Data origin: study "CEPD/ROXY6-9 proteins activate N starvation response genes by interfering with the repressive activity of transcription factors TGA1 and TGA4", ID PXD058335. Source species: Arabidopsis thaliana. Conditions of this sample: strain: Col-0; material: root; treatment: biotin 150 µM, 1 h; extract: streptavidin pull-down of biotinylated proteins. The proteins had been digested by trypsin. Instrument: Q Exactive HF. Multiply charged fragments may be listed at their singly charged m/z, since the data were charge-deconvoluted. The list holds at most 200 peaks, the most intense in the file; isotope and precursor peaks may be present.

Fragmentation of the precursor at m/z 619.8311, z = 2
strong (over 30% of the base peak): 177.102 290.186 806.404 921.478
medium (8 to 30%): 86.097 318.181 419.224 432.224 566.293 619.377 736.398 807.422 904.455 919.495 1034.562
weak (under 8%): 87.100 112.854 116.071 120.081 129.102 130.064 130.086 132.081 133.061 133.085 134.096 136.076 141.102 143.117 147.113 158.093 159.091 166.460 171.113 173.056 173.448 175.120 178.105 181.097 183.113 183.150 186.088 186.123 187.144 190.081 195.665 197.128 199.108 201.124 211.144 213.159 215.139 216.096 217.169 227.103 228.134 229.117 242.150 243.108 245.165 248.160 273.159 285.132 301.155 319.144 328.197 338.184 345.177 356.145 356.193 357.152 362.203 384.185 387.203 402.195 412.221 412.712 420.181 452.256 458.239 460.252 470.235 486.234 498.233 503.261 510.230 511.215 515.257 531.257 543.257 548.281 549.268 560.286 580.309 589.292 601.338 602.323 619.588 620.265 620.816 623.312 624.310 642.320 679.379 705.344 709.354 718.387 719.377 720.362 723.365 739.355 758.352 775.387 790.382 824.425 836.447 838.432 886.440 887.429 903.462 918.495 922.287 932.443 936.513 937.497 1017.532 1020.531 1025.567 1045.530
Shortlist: {"[+57.0215]-FLNAGIFGNTK": 0.80, "anything else": 0.20}
Neutral mass: 1237.648 Da
Interpreted peaks: 290.186 [a2], 177.102 [a1], 921.478 [y9], 736.398 [y7], 566.293 [y5], 86.097 [imm L/I], 318.181 [b2], 419.224 [y4], 1034.562 [y10], 904.455 [y9-NH3], 432.224 [b3], 120.081 [imm F], 178.105 [a1+i], 362.203 [y3], 243.108 [internal-NAG], 679.379 [y6], 248.160 [y2], 356.193 [internal-LNAG], 560.286 [b5], 147.113 [y1], 129.102 [y1-H2O], 503.261 [b4], 543.257 [b5-NH3], 186.088 [internal-NA], 903.462 [y9-H2O], 228.134 [internal-LN], 549.268 [y5-NH3], 171.113 [internal-GI], 1017.532 [y10-NH3], 719.377 [y7-NH3], 130.086 [y1-NH3], 242.150 [internal-AGI], 718.387 [y7-H2O], 345.177 [y3-NH3], 402.195 [y4-NH3], 87.100 [imm L/I+i], 158.093 [internal-NA-CO], 143.117 [internal-GI-CO], 216.096 [internal-NT], 548.281 [y5-H2O], 486.234 [b4-NH3]